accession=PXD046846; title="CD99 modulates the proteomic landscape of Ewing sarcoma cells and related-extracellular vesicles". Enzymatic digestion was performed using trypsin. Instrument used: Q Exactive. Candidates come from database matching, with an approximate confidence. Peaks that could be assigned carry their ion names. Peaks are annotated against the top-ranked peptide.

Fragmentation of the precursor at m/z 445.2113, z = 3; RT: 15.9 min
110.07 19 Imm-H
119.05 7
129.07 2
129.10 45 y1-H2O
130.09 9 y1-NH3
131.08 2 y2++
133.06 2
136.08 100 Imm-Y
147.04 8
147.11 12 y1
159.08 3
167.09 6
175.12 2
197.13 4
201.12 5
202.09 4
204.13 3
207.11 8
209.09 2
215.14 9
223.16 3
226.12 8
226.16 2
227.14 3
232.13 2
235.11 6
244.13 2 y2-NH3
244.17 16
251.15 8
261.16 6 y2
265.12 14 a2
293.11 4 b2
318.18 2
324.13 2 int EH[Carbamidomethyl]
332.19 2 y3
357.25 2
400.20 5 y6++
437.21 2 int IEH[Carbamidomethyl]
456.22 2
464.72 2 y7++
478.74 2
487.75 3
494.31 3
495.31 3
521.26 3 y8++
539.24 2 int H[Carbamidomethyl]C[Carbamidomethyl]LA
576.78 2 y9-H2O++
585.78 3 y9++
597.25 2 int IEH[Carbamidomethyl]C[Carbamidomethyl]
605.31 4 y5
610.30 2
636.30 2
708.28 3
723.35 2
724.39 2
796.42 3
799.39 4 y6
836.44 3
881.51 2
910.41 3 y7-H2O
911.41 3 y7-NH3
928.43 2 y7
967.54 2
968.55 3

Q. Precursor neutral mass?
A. Using (m/z − 1.00728) × 3, the mass is 1332.612 Da.

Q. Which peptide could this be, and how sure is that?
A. YEIEH[Carbamidomethyl]C[Carbamidomethyl]LANK, high

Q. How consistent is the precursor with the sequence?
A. The calculated m/z equals 445.2117; accordingly, the error equals -0.9 ppm.